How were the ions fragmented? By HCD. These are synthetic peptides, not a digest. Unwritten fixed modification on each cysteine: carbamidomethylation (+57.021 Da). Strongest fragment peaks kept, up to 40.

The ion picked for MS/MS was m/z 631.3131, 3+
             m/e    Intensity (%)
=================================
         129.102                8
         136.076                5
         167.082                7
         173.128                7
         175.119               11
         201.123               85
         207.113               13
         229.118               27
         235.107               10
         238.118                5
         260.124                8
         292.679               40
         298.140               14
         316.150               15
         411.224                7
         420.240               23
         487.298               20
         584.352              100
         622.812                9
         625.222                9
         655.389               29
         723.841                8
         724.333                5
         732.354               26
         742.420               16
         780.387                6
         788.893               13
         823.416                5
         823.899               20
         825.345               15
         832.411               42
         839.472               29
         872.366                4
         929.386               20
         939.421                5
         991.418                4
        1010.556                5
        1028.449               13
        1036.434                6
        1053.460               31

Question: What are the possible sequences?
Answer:
1. DLSISDHNGNPSAPPSKR 99%

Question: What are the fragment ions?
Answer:
m/z 175.12: y1
m/z 201.12: a2
m/z 229.12: b2
m/z 292.68: y5^2
m/z 298.14: b3-H2O
m/z 316.15: b3
m/z 411.22: b4-H2O
m/z 420.24: y8^2
m/z 487.30: y4
m/z 584.35: y5
m/z 622.81: y12-NH3^2
m/z 655.39: y6
m/z 723.84: y14-NH3^2
m/z 732.35: y14^2
m/z 742.42: y7
m/z 780.39: y15-NH3^2
m/z 788.89: y15^2
m/z 823.90: y16-NH3^2
m/z 832.41: y16^2
m/z 839.47: y8
m/z 939.42: b9
m/z 1036.43: b10-NH3
m/z 1053.46: b10

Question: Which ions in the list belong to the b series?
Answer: b2, b3, b9 and b10.

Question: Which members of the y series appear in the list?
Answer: y1, y4, y5, y6, y7, y8, y14, y15 and y16.

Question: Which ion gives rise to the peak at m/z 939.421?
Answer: The ion at m/z 939.421 is b9, corresponding to the first 9 residues (DLSISDHNG), charge 1+.